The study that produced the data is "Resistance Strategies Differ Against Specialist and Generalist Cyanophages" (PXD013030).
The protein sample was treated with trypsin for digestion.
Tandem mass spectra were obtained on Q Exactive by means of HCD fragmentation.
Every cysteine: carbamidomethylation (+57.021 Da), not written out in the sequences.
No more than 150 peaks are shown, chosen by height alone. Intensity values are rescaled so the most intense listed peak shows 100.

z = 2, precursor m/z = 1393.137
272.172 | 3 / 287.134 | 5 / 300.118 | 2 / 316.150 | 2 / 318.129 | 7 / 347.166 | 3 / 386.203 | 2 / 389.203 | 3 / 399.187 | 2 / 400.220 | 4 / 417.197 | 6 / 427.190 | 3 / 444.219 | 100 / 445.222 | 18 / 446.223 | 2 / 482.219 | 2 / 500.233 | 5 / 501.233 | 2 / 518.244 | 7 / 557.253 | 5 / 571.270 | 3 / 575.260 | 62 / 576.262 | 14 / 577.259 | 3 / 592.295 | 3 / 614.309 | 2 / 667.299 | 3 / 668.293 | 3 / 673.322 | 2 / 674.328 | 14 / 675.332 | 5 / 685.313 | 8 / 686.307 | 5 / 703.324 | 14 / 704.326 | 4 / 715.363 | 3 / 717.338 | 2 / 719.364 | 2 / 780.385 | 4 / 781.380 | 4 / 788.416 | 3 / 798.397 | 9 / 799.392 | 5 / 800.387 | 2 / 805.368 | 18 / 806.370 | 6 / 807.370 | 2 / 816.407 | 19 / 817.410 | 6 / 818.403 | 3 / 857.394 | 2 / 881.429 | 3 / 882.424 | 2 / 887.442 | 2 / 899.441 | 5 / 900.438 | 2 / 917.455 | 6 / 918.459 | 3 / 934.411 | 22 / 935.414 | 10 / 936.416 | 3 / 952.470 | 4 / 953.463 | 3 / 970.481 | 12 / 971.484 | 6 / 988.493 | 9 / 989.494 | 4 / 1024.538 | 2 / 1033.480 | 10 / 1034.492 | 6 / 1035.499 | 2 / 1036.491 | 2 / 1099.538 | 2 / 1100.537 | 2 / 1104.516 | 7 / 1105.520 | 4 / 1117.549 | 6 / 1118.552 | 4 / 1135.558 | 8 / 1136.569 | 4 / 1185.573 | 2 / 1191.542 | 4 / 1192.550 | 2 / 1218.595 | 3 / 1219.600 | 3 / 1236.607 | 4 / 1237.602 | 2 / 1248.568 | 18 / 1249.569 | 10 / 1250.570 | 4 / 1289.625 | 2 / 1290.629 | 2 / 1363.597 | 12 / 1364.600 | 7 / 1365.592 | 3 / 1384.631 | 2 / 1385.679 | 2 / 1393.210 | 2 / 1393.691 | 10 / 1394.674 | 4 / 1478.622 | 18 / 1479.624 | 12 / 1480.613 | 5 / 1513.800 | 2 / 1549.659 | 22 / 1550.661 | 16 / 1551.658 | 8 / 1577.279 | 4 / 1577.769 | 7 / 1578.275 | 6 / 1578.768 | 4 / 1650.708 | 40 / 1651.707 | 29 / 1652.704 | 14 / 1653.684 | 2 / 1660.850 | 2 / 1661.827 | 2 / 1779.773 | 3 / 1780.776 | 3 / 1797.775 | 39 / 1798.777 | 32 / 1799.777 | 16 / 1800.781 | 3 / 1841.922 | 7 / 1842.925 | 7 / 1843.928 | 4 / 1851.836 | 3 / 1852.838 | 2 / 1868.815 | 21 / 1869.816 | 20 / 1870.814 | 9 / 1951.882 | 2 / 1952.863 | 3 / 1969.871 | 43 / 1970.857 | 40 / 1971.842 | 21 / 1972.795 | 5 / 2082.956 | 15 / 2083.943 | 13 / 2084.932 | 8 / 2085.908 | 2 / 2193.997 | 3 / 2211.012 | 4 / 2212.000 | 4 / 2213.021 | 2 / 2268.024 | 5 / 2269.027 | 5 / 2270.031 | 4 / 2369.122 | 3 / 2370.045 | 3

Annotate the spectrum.
347.166 [y3 +GDR]; 444.219 [y4 +P]; 674.328 [y6 +VM]; 805.368 [y7 +M]; 934.411 [y8 +E]; 1033.480 [y9 +V]; 1104.516 [y10 +A]; 1191.542 [y11 +S]; 1248.568 [y12 +G]; 1363.597 [y13 +D]; 1478.622 [y14 +D]; 1549.659 [y15 +A]; 1650.708 [y16 +T]; 1797.775 [y17 +F]; 1868.815 [y18 +A]; 1969.871 [y19 +T]; 2082.956 [y20 +I]; 2268.024 [y22 +GQ]; 318.129 [b3 +TTD]; 417.197 [b4 +V]; 518.244 [b5 +T]; 703.324 [b7 +GQ]; 816.407 [b8 +I]; 917.455 [b9 +T]; 988.493 [b10 +A]; 1135.558 [b11 +F]; 1236.607 [b12 +T]; 2211.012 [b22]; 427.190 [y4-NH3]; 1779.773 [y17-H2O]; 300.118 [b3-H2O]; 399.187 [b4-H2O]; 500.233 [b5-H2O]; 557.253 [b6-H2O]; 685.313 [b7-H2O]; 798.397 [b8-H2O]; 899.441 [b9-H2O]; 970.481 [b10-H2O]; 1117.549 [b11-H2O]; 1218.595 [b12-H2O]; 1289.625 [b13-H2O]; 389.203 [a4]; 675.332 [a7]; 788.416 [a8]; 287.134 [internal TGQ]; 316.150 [internal TDV]; 386.203 [internal VTGQ]; 400.220 [internal TGQI]; 445.222 [y4 iso1]; 446.223 [y4 iso2]; 501.233 [b5-H2O iso1]; 704.326 [b7 iso1]; 806.370 [y7 iso1]; 807.370 [y7 iso2]; 817.410 [b8 iso1]; 900.438 [b9-H2O iso1]; 918.459 [b9 iso1]; 935.414 [y8 iso1]; 936.416 [y8 iso2]; 971.484 [b10-H2O iso1]; 989.494 [b10 iso1]; 1034.492 [y9 iso1]; 1035.499 [y9 iso2]; 1105.520 [y10 iso1]; 1118.552 [b11-H2O iso1]; 1136.569 [b11 iso1]; 1192.550 [y11 iso1]; 1219.600 [b12-H2O iso1]; 1237.602 [b12 iso1]; 1249.569 [y12 iso1]; 1250.570 [y12 iso2]; 1290.629 [b13-H2O iso1]; 1364.600 [y13 iso1]; 1365.592 [y13 iso2]; 1479.624 [y14 iso1]; 1550.661 [y15 iso1]; 1551.658 [y15 iso2]; 1651.707 [y16 iso1]; 1652.704 [y16 iso2]; 1780.776 [y17-H2O iso1]; 1798.777 [y17 iso1]; 1799.777 [y17 iso2]; 1800.781 [y17 iso3]; 1869.816 [y18 iso1]; 1870.814 [y18 iso2]; 2083.943 [y20 iso1]; 2084.932 [y20 iso2]; 2212.000 [b22 iso1]; 2213.021 [b22 iso2]; 2269.027 [y22 iso1]; 2270.031 [y22 iso2]

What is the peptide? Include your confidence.
TTDVTGQITAFTADDGSAVEMVMPGDR
Estimated probability: 0.99